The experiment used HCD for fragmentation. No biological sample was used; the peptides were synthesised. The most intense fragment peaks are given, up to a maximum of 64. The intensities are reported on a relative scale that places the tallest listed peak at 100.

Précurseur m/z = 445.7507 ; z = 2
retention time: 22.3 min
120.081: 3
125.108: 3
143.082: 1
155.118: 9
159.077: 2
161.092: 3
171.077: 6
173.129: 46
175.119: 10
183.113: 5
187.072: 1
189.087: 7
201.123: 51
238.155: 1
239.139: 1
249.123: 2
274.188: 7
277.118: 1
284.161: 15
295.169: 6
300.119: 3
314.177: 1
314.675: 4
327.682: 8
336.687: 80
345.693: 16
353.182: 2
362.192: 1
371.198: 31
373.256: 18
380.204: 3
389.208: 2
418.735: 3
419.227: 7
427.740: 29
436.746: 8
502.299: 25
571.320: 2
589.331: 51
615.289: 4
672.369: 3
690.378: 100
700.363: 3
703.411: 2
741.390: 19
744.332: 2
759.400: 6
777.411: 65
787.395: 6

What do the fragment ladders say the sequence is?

The precursor ion (m/z 445.7507, charge 2+) has a neutral mass of 889.487 Da.

y ions, from the C-terminus, starting at water plus a proton (19.018):
y1 175.119: +156.101 = R
y2 274.188: +99.069 = V
y3 373.256: +99.068 = V
y4 502.299: +129.043 = E
y5 589.331: +87.032 = S
y6 690.378: +101.047 = T
y7 777.411: +87.033 = S
From the last y ion to the whole peptide (MH+): 113.08 = L/I

b series, N-terminal residue first, counted from a proton (1.007):
b2 201.123: +200.116 = a gap consistent with L/I + S, or T + V
b4 389.208: +188.085 = a gap consistent with S + T

Match: LSTSEVVR, calculated mass 889.487 Da. Caveat: nothing in these steps tells L from I.

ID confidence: confident, 99%
Assignments: int(ST-CO) (161.092), int(ST-H2O) (171.077), a2 (173.129), y1 (175.119), b2-H2O (183.113), int(ST) (189.087), b2 (201.123), y2 (274.188), b3-H2O (284.161), y5^2+ (295.169), y6-H2O^2+ (336.687), y6^2+ (345.693), y3 (373.256), y7-H2O^2+ (380.204), b4 (389.208), parent-H2O^2+ (436.746), y4 (502.299), y5-H2O (571.320), y5 (589.331), y6-H2O (672.369), y6 (690.378), y7-H2O (759.400), y7 (777.411)